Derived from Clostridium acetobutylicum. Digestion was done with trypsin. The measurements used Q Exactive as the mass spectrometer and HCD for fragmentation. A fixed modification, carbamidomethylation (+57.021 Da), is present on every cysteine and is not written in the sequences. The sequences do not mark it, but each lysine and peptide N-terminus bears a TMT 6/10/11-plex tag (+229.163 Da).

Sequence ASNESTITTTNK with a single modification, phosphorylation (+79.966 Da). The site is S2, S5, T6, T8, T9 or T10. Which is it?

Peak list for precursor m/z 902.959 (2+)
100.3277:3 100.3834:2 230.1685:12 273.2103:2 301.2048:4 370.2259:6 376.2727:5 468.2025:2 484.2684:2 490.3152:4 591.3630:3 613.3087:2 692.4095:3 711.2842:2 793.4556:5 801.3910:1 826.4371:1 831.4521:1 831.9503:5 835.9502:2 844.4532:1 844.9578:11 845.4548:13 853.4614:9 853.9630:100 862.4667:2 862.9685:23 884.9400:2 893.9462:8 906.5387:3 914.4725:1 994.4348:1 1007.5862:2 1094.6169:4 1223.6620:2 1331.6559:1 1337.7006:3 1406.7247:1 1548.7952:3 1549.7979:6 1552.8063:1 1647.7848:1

The residue carrying it is S2: AS(+79.97)NESTITTTNK. The ions b4 at 711.2842, y8 at 1094.6169 and y10 at 1337.7006 fit S2 and not S5. Putting the modification on S2 matches y7 at 1007.5862, y8 at 1094.6169 and y10 at 1337.7006; putting it on T6 does not. With the modification on S2 there is a fit to y5 at 793.4556, y8 at 1094.6169 and y10 at 1337.7006; with it on T8 there is not.

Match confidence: confident
Fragment annotation: 853.9630 (p-H3PO4^2) | 230.1685 (cleaved tag) | 893.9462 (p-H2O^2) | 370.2259 (b2-H3PO4) | 793.4556 (y5) | 376.2727 (y1) | 301.2048 (b1) | 1094.6169 (y8) | 490.3152 (y2) | 692.4095 (y4) | 1337.7006 (y10) | 906.5387 (y6) | 591.3630 (y3) | 613.3087 (b4-H3PO4) | 273.2103 (a1) | 1007.5862 (y7) | 711.2842 (b4) | 1223.6620 (y9) | 484.2684 (b3-H3PO4) | 468.2025 (b2) | 914.4725 (b7-H3PO4) | 801.3910 (b6-H3PO4) | 1406.7247 (y11-H3PO4) | 1331.6559 (b11-H3PO4) | 994.4348 (b7-H2O)